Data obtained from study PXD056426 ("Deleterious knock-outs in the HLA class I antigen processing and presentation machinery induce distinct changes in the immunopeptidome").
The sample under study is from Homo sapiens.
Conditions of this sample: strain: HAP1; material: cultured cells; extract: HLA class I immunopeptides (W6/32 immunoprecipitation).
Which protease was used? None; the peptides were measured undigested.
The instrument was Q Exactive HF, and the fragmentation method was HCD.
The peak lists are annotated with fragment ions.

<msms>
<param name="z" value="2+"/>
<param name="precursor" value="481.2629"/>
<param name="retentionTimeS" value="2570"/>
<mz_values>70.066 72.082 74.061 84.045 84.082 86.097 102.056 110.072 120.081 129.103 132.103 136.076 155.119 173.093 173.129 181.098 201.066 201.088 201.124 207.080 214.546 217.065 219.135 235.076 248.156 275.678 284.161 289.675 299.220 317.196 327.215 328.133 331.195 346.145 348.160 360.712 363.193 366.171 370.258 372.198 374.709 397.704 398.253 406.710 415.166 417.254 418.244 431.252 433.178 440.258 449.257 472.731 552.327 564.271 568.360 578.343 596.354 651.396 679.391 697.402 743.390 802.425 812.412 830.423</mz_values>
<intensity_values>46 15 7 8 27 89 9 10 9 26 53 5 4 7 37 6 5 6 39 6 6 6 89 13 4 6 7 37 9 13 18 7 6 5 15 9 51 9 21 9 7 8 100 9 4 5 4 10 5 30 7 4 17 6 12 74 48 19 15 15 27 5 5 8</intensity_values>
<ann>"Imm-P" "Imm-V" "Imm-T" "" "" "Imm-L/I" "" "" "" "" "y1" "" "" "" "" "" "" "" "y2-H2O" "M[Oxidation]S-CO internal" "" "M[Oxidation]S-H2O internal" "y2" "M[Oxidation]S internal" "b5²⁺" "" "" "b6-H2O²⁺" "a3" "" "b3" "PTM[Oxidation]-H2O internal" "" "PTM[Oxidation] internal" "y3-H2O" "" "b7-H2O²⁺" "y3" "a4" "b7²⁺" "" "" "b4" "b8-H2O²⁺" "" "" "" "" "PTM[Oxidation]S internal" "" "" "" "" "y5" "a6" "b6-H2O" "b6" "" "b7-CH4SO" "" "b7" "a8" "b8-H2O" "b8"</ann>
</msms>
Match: RAVAPTM[Oxidation]SL
Chance of being right: 0.99
Alternative assignments: none in contention
Chemical formula: C40H72N12O13S | Calculated monoisotopic mass: 960.5063 Da | Error: +5.2 ppm | Explained intensity: 72% | Cleavages seen: 6 of 8 | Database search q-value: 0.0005 | Protein: Transcription cofactor vestigial-like protein 4 (VGLL4, Q14135) | Position in protein: 107-115 | Taxon: Homo sapiens | Residues whose order the peaks leave open: R1-V3